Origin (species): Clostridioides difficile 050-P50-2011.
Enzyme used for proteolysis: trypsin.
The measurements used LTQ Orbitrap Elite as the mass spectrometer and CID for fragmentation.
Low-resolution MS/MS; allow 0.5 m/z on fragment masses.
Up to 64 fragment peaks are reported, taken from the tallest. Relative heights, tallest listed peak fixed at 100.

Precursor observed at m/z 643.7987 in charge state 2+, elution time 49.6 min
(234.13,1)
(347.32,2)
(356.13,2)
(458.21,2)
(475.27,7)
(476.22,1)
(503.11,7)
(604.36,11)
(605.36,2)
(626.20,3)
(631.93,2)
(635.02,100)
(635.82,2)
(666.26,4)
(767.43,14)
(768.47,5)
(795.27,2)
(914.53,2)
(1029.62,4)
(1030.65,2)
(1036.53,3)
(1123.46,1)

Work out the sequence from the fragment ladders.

The precursor at m/z 643.7987, charge 2+, has a neutral mass of 1285.583 Da.

The y ions, taken from the C-terminus, build up from water plus a proton (19.018):
y2 234.13: +215.11 = a gap (could be K/Q + S, or N + T, in either order)
y3 347.32: +113.19 = L/I
y4 475.27: +127.95 = K/Q
y5 604.36: +129.09 = E
y6 767.43: +163.07 = Y
y7 914.53: +147.10 = F
y8 1029.62: +115.09 = D
From the last y ion to the whole peptide (MH+): 256.97 = a gap (could be A + W, or E + K/Q, or R + T, in either order)

Partial sequence: <256.97>DFYE(K/Q)L<215.11>. Any L could be I.

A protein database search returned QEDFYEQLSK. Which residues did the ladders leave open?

QE weighs 257.101, for the gap of 256.97.
SK weighs 215.127, for the gap of 215.11.
Its calculated mass is 1285.583 Da, and the precursor gives 1285.583.

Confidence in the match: 99%
Ion assignments: parent-H2O(2+) = 635.02; y_6 = 767.43; y_5 = 604.36; y_4 = 475.27; b_4-NH3 = 503.11; y_6 iso1 = 768.47; b_5-NH3 = 666.26; y_8 = 1029.62; b_8-NH3 = 1036.53; b_6-NH3 = 795.27; b_3-NH3 = 356.13; y_7 = 914.53; y_5 iso1 = 605.36; y_8 iso1 = 1030.65; y_3 = 347.32; y_2 = 234.13; b_9-NH3 = 1123.46; y_4 iso1 = 476.22